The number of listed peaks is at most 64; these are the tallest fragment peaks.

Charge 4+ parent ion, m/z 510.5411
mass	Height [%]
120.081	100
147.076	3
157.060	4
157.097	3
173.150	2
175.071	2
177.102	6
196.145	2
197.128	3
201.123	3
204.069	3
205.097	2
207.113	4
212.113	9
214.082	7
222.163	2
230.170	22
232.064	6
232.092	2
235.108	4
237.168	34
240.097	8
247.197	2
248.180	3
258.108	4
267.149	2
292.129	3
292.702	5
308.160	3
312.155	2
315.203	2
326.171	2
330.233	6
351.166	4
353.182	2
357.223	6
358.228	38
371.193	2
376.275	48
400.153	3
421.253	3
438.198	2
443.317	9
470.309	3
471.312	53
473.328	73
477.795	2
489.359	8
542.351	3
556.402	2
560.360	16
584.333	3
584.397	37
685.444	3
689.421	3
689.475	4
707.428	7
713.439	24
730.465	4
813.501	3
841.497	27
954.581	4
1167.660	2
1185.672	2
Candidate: [TMT6plex]-QIIEQLSSGFFSPK[TMT6plex]
Estimated confidence: 0.99
Modified residues: a TMT 6/10/11-plex tag on the N-terminus and a TMT 6/10/11-plex tag on K14
Monoisotopic mass: 2038.1505 Da
Matched intensity: 86%
Bonds covered: 11 of 13
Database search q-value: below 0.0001
Order not fixed by the main ion series: S7-G9
Interpreted peaks: 120.081 (F immonium), 147.076 (int SS-CO), 157.060 (int SS-H2O), 175.071 (int SS), 177.102 (int GF-CO), 201.123 (int LS), 205.097 (int GF), 207.113 (int FS-CO), 214.082 (int SSG-H2O), 230.170 (tag ion), 232.092 (int SSG), 235.108 (int FS), 237.168 (y2(2+)), 240.097 (int EQ-H2O), 258.108 (int EQ), 292.129 (int SGF), 330.233 (a1), 353.182 (int IEQ-H2O), 358.228 (b1), 371.193 (int IEQ), 376.275 (y1), 443.317 (a2), 471.312 (b2), 473.328 (y2), 542.351 (y3-H2O), 556.402 (a3), 560.360 (y3), 584.397 (b3), 685.444 (a4), 689.421 (y4-H2O), 707.428 (y4), 713.439 (b4), 813.501 (a5), 841.497 (b5), 954.581 (b6), 1167.660 (b9-H2O), 1185.672 (b9)

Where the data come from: Taxonomy: Equus caballus. Conditions of this sample: strain: Thoroughbred; material: gluteus medius muscle; mixed groups: 5 RER-susceptible and 5 control horses in one TMT11 multiplex. Protein digestion was performed with trypsin. The mass spectrometer used for acquisition was Q Exactive HF.